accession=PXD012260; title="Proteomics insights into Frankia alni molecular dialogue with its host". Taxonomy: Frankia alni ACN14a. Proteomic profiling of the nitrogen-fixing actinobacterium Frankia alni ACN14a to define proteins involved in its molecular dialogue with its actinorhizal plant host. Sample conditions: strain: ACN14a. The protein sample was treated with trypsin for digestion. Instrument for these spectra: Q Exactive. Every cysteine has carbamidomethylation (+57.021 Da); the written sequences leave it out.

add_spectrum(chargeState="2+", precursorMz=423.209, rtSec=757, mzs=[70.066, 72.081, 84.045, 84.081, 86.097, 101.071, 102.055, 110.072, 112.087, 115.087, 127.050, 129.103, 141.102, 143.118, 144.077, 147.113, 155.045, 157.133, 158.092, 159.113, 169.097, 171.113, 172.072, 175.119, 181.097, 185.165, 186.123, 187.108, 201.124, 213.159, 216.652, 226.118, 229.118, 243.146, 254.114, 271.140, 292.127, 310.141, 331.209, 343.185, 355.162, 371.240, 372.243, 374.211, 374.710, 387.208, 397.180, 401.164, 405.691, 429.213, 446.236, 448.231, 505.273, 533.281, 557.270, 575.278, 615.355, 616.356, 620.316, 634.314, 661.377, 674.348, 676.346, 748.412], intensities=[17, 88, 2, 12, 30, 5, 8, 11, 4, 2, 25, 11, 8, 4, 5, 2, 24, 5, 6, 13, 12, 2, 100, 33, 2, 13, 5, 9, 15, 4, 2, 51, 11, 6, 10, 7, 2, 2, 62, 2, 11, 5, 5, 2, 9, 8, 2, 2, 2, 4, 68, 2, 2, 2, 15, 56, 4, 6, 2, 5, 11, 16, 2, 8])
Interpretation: GNVEDGVR - 99%
PTMs: none
Formula: C33H56N12O14
Monoisotopic mass: 844.4039 Da
Bond coverage: 5 of 7
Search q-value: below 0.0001
Protein: Energy-dependent translational throttle protein EttA (ettA, Q0RPN7)
Observed mass: 844.403 Da
Matched peaks: b2 = 172.072; imm. V = 72.081; y4 = 446.236; y3 = 331.209; y5 = 575.278; y1 = 175.119; b2-NH3 = 155.045; y6 = 674.348; y5-H2O = 557.270; internal VE-CO = 201.124; internal VE = 229.118; b3-NH3 = 254.114; imm. E = 102.055; b3 = 271.140; a3 = 243.146; y1-NH3 = 158.092; a2 = 144.077; imm. R-NH3 = 112.087; y4-NH3 = 429.213; internal VEDG = 401.164; imm. E-H2O = 84.045